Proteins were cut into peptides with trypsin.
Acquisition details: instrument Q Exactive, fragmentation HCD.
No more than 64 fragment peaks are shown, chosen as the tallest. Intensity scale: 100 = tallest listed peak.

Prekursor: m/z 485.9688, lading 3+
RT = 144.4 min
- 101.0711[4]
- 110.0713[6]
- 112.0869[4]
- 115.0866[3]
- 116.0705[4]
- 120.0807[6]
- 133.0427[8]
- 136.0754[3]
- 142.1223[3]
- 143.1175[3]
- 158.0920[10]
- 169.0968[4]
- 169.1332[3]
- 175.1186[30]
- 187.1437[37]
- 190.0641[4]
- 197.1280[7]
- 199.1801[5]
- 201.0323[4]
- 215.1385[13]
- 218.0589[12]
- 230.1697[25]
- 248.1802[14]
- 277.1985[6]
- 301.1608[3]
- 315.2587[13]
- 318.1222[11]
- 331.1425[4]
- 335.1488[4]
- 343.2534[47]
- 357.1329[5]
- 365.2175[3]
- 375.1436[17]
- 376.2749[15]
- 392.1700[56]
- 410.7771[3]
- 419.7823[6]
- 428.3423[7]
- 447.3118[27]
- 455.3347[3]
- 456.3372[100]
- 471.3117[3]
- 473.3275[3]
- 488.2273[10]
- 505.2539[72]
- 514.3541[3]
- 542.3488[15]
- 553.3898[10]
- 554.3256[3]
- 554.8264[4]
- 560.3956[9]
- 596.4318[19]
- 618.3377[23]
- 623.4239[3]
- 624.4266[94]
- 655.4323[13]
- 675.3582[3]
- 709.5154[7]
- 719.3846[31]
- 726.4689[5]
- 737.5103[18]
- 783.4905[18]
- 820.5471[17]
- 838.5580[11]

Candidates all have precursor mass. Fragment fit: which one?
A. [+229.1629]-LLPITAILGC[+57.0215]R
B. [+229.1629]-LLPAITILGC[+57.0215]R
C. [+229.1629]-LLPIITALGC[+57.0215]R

Select B ([+229.1629]-LLPAITILGC[+57.0215]R). Per candidate, the matched b and y ions number 9 for A, 12 for B and 7 for C.

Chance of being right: 0.99
Fragment assignments: 112.09 is imm(R-17); 133.04 is imm(C(cam)); 158.09 is y1-17; 169.10 is internal PA; 175.12 is y1; 187.14 is internal IT-28; 190.06 is internal GC[+57.0215]-28; 197.13 is internal IT-18; 215.14 is internal IT; 218.06 is internal GC[+57.0215]; 230.17 is intact tag; 301.16 is y5-17(2+); 315.26 is a1; 318.12 is y2-17; 331.14 is internal LGC[+57.0215]; 335.15 is y2; 343.25 is b1; 375.14 is y3-17; 392.17 is y3; 428.34 is a2; 456.34 is b2; 488.23 is y4-17; 505.25 is y4; 553.39 is b3; 596.43 is a4; 618.34 is y5; 624.43 is b4; 709.52 is a5; 719.38 is y6; 737.51 is b5; 820.55 is b6-18; 838.56 is b6